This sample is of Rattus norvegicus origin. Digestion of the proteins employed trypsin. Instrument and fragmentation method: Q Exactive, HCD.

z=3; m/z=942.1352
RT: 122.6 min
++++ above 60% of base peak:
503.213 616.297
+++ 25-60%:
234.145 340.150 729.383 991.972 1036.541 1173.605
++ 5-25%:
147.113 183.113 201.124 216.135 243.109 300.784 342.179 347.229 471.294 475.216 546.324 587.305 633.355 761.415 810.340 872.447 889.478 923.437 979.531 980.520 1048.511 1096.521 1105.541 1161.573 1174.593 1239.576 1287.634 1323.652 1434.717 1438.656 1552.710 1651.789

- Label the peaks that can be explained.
  147.113 → y1
234.145 → y2
347.229 → y3
546.324 → y5
633.355 → y6
761.415 → y7
889.478 → y8
1173.605 → y10
587.305 → y10++
923.437 → y17++
991.972 → y18++
1048.511 → y19++
340.150 → b3
503.213 → b4
616.297 → b5
729.383 → b6
979.531 → b8
1036.541 → b9
1323.652 → b12
1552.710 → b14
1651.789 → b15
1096.521 → b19++
1239.576 → b22++
216.135 → y2-H2O
872.447 → y8-NH3
1287.634 → b23-NH3++
183.113 → a2
475.216 → a4
201.124 → IS internal

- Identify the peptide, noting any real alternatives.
  1. (pyro)-QVEYLLIHGTADDNVHFQQSAQISK: 99%

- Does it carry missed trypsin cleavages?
  Count: 0.